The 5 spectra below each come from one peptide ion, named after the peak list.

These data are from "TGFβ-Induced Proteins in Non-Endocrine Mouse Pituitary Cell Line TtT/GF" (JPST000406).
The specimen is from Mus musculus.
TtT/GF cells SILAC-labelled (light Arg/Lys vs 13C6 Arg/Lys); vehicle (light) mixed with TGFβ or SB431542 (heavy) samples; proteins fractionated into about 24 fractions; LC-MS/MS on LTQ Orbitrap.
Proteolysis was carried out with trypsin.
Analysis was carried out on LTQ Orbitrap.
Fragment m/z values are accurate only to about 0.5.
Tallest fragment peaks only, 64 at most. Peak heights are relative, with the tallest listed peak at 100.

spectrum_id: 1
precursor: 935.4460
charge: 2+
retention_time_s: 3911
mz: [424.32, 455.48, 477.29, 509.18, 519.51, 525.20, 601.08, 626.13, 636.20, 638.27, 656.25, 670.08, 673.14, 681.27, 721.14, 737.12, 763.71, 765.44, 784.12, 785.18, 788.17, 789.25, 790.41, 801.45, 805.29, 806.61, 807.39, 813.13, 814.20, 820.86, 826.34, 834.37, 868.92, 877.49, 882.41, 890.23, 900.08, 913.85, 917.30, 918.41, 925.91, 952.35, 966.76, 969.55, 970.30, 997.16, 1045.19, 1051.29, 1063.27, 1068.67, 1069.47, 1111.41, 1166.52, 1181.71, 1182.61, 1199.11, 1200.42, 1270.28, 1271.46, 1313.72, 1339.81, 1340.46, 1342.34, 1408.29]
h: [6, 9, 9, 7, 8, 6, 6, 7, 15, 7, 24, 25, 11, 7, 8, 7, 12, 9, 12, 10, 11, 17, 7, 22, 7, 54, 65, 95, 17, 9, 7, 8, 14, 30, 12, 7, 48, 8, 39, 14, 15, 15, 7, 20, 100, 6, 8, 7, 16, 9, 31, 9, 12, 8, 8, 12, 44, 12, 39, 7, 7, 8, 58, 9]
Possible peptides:
* DEPSVAAMVYPFTGDHK(+6.02), probability 99%
Modifications: a heavy SILAC label on K17 | Intensity explained: 53%
Labelled peaks:
636.20 → y11++
670.08 → b7
721.14 → y13++
789.25 → y7-H2O
790.41 → y7-H2O 13C
807.39 → y7
813.13 → y15++
868.92 → y16-H2O++
900.08 → b9
952.35 → y8-H2O
970.30 → y8
1045.19 → b10-H2O
1051.29 → y9-H2O
1063.27 → b10
1069.47 → y9
1200.42 → y10
1271.46 → y11
1342.34 → y12
1408.29 → b13

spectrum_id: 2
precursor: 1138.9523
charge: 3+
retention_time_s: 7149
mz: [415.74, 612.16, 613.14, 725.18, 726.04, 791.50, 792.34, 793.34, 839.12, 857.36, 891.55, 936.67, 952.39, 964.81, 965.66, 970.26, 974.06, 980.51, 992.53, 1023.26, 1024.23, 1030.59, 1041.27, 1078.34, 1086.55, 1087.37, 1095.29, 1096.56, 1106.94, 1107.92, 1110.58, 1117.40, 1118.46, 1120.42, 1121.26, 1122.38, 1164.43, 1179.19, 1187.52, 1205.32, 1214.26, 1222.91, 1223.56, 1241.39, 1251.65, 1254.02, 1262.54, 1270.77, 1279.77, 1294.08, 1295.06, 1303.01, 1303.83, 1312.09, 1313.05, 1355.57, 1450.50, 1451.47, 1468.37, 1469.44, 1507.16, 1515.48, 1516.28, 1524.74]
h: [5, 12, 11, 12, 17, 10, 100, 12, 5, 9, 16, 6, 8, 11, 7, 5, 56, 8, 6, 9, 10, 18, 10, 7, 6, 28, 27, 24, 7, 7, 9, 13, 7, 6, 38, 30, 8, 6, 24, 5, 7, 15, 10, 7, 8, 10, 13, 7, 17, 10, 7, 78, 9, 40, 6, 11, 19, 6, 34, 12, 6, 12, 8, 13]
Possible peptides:
* EATTLANGVLASLNLPAAIEDVSGDTVPQSILTK(+6.02), probability 90%
Modifications: a heavy SILAC label on K34 | Intensity explained: 60%
Labelled peaks:
792.34 → y7
793.34 → y7 13C
857.36 → b9
891.55 → y8
952.39 → b10-H2O
970.26 → b10
974.06 → y19++
992.53 → y9
1030.59 → y20++
1041.27 → b11
1087.37 → y21++
1110.58 → b12-H2O
1164.43 → y11
1187.52 → y23++
1214.26 → y24-H2O++
1222.91 → y24++
1241.39 → b13
1251.65 → y12
1262.54 → b26++
1270.77 → y25-H2O++
1279.77 → y25++
1303.01 → b27-H2O++
1312.09 → b27++
1355.57 → b14
1450.50 → y29++
1468.37 → b30++
1507.16 → y30++
1524.74 → b31++

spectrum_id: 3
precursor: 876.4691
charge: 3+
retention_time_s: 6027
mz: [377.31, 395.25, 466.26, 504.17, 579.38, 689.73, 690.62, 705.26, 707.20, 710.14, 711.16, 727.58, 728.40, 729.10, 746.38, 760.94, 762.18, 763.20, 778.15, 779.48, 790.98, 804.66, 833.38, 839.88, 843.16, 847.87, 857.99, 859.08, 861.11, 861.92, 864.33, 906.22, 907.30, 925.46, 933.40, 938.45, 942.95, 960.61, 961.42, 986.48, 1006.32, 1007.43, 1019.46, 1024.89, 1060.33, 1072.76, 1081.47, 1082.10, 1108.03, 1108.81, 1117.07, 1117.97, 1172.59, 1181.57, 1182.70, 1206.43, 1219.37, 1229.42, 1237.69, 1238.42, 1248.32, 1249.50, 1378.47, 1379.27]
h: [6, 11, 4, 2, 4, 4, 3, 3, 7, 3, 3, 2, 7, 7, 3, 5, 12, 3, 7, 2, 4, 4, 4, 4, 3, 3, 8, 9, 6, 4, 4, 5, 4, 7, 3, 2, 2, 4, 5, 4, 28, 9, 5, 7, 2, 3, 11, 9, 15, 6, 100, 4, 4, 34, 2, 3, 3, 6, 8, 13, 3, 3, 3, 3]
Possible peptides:
* K(+6.02)LEGDSTDLSDQIAELQAQIAELK(+6.02), probability 90%
Modifications: a heavy SILAC label on K1 and a heavy SILAC label on K24 | Intensity explained: 47%
Labelled peaks:
395.25 → y3
466.26 → y4
579.38 → y5
707.20 → y6
778.15 → y7
804.66 → b15++
906.22 → y8
925.46 → b17++
1019.46 → y9
1024.89 → b19++
1081.47 → b20++
1108.03 → b21-H2O++
1117.07 → b21++
1181.57 → b22++
1219.37 → y11

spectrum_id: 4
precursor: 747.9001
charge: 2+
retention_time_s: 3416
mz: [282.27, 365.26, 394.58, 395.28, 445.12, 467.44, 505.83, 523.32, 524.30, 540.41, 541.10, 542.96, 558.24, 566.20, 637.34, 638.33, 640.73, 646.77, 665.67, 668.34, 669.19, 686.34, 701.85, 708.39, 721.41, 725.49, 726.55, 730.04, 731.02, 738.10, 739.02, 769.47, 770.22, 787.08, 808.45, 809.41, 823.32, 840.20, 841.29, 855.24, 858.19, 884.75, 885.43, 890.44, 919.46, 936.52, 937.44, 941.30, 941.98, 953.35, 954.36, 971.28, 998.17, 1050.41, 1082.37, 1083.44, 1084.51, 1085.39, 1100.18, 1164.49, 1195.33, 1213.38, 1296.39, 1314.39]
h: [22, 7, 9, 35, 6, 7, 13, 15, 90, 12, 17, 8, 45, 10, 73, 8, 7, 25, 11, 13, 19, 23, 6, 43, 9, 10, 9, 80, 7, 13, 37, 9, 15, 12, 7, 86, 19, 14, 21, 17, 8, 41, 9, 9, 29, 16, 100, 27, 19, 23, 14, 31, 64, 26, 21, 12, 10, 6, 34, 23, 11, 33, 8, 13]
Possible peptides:
* SDQNLQTALELTR(+6.02), probability 99%
Modifications: a heavy SILAC label on R13 | Intensity explained: 61%
Labelled peaks:
282.27 → y2
395.28 → y3
445.12 → b4
524.30 → y4
541.10 → b5-NH3
558.24 → b5
637.34 → y5
638.33 → y5 13C
646.77 → y11++
668.34 → b6-H2O
669.19 → b6-NH3
686.34 → b6
708.39 → y6
739.02 → precursor-H2O++
770.22 → b7-NH3
809.41 → y7
840.20 → b8-H2O
841.29 → b8-NH3
858.19 → b8
919.46 → y8-H2O
937.44 → y8
953.35 → b9-H2O
971.28 → b9
1050.41 → y9
1082.37 → b10-H2O
1164.49 → y10
1213.38 → b11
1296.39 → b12-H2O

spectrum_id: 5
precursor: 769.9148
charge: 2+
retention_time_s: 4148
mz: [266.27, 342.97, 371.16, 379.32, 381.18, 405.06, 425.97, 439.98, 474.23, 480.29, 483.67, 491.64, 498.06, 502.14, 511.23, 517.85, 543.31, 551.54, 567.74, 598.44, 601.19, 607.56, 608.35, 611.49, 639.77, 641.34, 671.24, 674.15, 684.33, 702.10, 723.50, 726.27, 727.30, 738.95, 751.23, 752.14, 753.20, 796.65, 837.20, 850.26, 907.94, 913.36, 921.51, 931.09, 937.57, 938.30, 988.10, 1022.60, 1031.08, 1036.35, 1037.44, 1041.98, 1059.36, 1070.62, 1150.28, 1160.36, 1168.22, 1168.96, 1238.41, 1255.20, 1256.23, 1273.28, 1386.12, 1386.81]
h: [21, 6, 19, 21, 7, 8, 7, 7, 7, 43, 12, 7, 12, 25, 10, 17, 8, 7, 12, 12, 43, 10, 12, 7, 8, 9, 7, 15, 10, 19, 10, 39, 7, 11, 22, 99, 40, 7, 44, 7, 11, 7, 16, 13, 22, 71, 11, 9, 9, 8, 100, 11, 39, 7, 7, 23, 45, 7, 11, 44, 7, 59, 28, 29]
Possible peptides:
* DAALMVTNDGATILK(+6.02), probability 99%
Modifications: a heavy SILAC label on K15 | Intensity explained: 53%
Labelled peaks:
266.27 → y2
342.97 → a4
371.16 → b4
379.32 → y3
474.23 → a5
480.29 → y4
502.14 → b5
601.19 → b6
608.35 → y6
641.34 → y12++
684.33 → b7-H2O
702.10 → b7
723.50 → y7
837.20 → y8
913.36 → b9-H2O
931.09 → b9
938.30 → y9
988.10 → b10
1037.44 → y10
1059.36 → b11
1160.36 → b12
1168.22 → y11
1273.28 → b13
1386.81 → b14